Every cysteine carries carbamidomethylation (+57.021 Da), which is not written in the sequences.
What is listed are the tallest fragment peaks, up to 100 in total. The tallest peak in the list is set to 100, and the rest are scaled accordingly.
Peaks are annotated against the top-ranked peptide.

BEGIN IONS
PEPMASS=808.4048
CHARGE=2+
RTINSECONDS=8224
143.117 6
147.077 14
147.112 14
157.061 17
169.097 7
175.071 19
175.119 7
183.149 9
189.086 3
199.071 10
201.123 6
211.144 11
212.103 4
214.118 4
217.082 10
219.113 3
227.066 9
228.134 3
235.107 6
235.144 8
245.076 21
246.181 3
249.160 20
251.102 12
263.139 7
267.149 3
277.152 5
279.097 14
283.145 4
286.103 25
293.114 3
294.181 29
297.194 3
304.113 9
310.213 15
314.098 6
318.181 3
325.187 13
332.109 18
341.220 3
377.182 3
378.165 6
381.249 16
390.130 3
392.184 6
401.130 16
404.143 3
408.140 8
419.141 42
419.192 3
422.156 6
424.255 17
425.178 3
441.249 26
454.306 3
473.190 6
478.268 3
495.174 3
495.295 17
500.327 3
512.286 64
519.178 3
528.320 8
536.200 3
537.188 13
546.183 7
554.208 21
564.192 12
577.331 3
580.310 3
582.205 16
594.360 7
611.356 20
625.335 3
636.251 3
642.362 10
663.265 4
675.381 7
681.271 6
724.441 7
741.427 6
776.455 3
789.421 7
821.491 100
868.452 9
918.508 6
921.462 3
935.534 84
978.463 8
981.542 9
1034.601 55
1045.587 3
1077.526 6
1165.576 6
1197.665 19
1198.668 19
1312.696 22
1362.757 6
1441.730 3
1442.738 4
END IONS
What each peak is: 147.112 = y1 +K; 294.181 = y2 +F; 441.249 = y3 +F; 512.286 = y4 +A; 611.356 = y5 +V; 724.441 = y6 +L; 821.491 = y7 +P; 935.534 = y8 +N; 1034.601 = y9 +V; 1197.665 = y10 +Y; 1312.696 = y11 +D; 1441.730 = y12 +E; 175.071 = b2 +SS; 304.113 = b3 +E; 419.141 = b4 +D; 582.205 = b5 +Y; 681.271 = b6 +V; 277.152 = y2-NH3; 918.508 = y8-NH3; 157.061 = b2-H2O; 286.103 = b3-H2O; 401.130 = b4-H2O; 564.192 = b5-H2O; 663.265 = b6-H2O; 147.077 = a2; 554.208 = a5; 183.149 = int PL-CO; 189.086 = int SE-CO; 199.071 = int SE-H2O; 211.144 = int PL; 212.103 = int NP; 214.118 = int VN; 217.082 = int SE; 219.113 = int AF; 227.066 = int ED-H2O; 235.144 = int YV-CO; 245.076 = int ED; 251.102 = int DY-CO; 263.139 = int YV; 279.097 = int DY; 310.213 = int PLV; 314.098 = int SED-H2O; 318.181 = int VAF; 325.187 = int NPL; 332.109 = int SED; 377.182 = int YVN; 378.165 = int DYV; 381.249 = int PLVA; 390.130 = int EDY-H2O; 408.140 = int EDY; 424.255 = int VNPL; 495.174 = int SEDY; 528.320 = int PLVAF; 675.381 = int PLVAFF; 1198.668 = y10+i; 1442.738 = y12+i
Peptide call: SSEDYVNPLVAFFK
Probability correct: 99%
Not ruled out: none in contention
Formula: C76H110N16O23
Error: +1.3 ppm
Share of listed intensity explained: 79%
Backbone bonds with an ion: 12 of 13
Neutral mass: 1614.795 Da
Residues the ladder does not order: none

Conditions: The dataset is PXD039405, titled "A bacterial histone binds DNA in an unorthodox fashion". The sample: organism: Bdellovibrio bacteriovorus; material: cells; extract: whole cell extract; method: Q Exactive, HCD, 120 min gradient. Proteins were subjected to digestion with trypsin. Ion dissociation was performed by HCD.